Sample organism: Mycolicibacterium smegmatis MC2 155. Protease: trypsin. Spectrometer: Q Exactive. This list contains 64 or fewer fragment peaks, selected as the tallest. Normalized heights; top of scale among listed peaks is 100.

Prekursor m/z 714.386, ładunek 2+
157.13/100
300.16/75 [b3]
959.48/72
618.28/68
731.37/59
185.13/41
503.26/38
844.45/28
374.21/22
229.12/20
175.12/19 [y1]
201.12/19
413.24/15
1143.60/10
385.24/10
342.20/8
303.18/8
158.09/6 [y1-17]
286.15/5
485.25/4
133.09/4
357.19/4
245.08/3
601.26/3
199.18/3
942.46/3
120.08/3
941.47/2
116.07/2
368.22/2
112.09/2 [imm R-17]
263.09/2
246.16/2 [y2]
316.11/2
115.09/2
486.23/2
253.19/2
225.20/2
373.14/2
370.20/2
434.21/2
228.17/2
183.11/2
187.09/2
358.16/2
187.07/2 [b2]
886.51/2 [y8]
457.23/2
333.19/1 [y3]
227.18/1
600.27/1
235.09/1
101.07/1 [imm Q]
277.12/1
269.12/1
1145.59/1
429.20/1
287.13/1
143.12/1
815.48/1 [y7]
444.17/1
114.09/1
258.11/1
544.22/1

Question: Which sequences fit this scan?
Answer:
- DALNQAQQIISAR (98%)

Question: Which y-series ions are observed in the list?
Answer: y1, y2, y3, y7 and y8.

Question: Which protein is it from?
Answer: Protein translocase subunit SecD (secD, A0QWJ2), residues 65 to 77.

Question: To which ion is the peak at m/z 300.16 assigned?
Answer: The ion observed at m/z 300.16 is b3. It represents the first 3 residues (DAL), charge 1+.